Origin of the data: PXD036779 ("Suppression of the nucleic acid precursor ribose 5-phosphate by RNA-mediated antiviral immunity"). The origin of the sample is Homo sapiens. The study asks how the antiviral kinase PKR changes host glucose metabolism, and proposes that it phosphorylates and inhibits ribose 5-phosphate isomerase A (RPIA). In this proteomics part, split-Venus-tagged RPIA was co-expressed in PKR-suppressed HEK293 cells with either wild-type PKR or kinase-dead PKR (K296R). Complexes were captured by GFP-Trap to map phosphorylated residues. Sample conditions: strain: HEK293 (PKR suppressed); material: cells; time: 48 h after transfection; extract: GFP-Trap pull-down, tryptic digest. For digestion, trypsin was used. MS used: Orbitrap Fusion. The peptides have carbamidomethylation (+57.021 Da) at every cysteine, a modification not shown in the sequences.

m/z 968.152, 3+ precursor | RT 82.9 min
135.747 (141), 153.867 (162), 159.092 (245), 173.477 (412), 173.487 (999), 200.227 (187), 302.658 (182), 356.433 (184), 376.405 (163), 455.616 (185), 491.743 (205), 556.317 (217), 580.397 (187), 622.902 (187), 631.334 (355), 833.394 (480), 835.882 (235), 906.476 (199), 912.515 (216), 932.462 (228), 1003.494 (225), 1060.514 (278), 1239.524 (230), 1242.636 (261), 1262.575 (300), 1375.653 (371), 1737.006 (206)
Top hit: KLVTDQNISENWVIDSGAVSDWNVGR
Estimated probability: 0.90
Alternative assignments: none close
PTMs: none; Elemental formula: C126H196N36O43; Calculated monoisotopic mass: 2901.4257 Da; Share of listed intensity explained: 41%; Cleavages seen: 9 of 25; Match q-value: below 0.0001; Precursor neutral mass: 2901.434 Da
Fragment ions: 159.09: W immonium; 631.33: y5; 833.39: y7; 912.52: b8; 932.46: y8; 1003.49: y9; 1060.51: y10; 1242.64: b11; 1262.58: y12; 1375.65: y13